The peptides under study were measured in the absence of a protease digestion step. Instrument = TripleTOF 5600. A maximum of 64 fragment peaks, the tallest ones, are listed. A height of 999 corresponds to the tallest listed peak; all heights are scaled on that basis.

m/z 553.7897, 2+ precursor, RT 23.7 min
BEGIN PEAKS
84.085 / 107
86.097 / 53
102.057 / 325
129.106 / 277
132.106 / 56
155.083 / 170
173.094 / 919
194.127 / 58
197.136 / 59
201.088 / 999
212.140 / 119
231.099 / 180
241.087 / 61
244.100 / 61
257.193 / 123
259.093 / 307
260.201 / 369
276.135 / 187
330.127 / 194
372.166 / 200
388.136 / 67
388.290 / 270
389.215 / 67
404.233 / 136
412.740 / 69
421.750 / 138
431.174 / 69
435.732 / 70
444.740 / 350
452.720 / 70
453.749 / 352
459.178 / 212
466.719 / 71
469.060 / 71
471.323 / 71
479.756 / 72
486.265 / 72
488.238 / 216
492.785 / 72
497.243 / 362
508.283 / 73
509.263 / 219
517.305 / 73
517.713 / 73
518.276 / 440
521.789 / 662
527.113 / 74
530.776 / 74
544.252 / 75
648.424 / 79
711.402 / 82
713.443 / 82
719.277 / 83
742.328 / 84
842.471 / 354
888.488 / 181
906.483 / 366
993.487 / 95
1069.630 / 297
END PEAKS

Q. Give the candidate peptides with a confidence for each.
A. AEEEIM[Oxidation]KKI
Probability correct: 99%
Close rivals: n/a

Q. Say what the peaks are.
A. immonium L/I 86.097; a2 173.094; b2 201.088; int(EE-CO) 231.099; int(EE) 259.093; y2 260.201; b3 330.127; int(EEE) 388.136; y3 388.290; int(M[Oxidation]KK) 404.233; y7-CH4SO^2 421.750; a4 431.174; y7-H2O^2 444.740; y7^2 453.749; b4 459.178; b8^2 488.238; y8-H2O^2 509.263; y8^2 518.276; precursor-CH4SO^2 521.789; y5 648.424; y7-H2O 888.488; y7 906.483

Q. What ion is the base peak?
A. The peak at m/z 201.088 is assigned to b2, which represents the first 2 residues (AE), charge 1+.

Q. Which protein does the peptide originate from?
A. Insulin-like growth factor 2 mRNA-binding protein 3 (IGF2BP3, O00425), residues 339 to 347.

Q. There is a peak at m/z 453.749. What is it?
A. The peak at m/z 453.749 comes from y7^2, that is, the last 7 residues (EEIMKKI), charge 2+.